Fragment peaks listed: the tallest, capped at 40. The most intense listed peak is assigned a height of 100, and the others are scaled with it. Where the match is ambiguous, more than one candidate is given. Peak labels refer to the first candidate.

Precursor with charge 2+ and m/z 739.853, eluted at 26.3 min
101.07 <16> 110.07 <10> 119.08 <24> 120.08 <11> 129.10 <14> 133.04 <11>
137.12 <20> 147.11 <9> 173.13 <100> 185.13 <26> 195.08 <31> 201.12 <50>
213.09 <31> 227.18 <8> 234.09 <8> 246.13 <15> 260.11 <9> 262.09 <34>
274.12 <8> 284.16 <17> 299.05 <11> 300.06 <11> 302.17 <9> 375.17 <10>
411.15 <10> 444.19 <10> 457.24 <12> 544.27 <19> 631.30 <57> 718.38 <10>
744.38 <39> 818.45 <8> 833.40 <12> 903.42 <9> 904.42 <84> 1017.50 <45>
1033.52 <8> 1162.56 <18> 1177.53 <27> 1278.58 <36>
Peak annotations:
185.13 y1 +R[+10.0083]
457.24 y4 +SGQ
544.27 y5 +S
631.30 y6 +S
744.38 y7 +L
904.42 y8 +C[+57.0215]
1017.50 y9 +L
1177.53 y10 +C[+57.0215]
1278.58 y11 +T
201.12 b2 +TV
302.17 b3 +T
284.16 b3-H2O
444.19 b4-H2O
173.13 a2
234.09 int(TC[+57.0215]-CO)
246.13 int(C[+57.0215]L-CO)
262.09 int(TC[+57.0215])
274.12 int(C[+57.0215]L)
375.17 int(TC[+57.0215]L)
101.07 Imm-Q
133.04 Imm-C(cam)
Proposed sequence: TVTC[+57.0215]LC[+57.0215]LSSSGQR[+10.0083], confident, 99%
Modified residues: carbamidomethylation on C4, carbamidomethylation on C6 and a heavy SILAC label on R13
Elemental formula: C51[13C]6H101N15[15N]4O22S2
Theoretical neutral mass: 1477.6893 Da
Source protein: U3 small nucleolar RNA-associated protein 15 homolog (UTP15, Q8TED0)
Position in protein: 250-262
Taxon: Homo sapiens
Neutral mass: 1477.691 Da
Residues whose order the peaks leave open: T1-V2, S10-Q12

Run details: The sample analysed here came from Homo sapiens. Conditions of this sample: strain: HEK293T; material: nuclear extract pull-down; extract: mononucleosome pull-down, in-gel digest; bait: H2AK119ub1 mononucleosome and unmodified H2A mononucleosome mixed. Protein cleavage by trypsin. Instrument used: Q Exactive. Fragmentation used: HCD.